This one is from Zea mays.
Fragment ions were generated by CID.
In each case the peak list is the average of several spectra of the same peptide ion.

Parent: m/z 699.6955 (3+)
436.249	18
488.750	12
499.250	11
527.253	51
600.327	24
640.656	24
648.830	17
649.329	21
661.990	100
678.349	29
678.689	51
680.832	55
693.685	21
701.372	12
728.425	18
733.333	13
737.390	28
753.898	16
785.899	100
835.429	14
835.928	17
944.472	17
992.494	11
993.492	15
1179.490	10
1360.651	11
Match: LPGC[Carbamidomethyl]VPLPGTETM[Oxidation]KPLQDK
Estimated probability: 90%
Modifications: carbamidomethylation on C4 and oxidation on M13
Calculated mass: 2096.0646 Da
Matched intensity: 83%
Peak identities:
y14^2 785.90
y18^3 661.99
y12^2 680.83
b5 527.25
precursor-CH4SO^3 M+1 678.69
precursor-CH4SO^3 678.35
b7 737.39
y5 600.33
precursor-H2O^3 693.69
y12-CH4SO^2 M+1 649.33
y6 728.43
y15^2 M+1 835.93
y12-CH4SO^2 648.83
y14-CH4SO^2 753.90
y15^2 835.43
y8^2 488.75
y12 1360.65
b10 992.49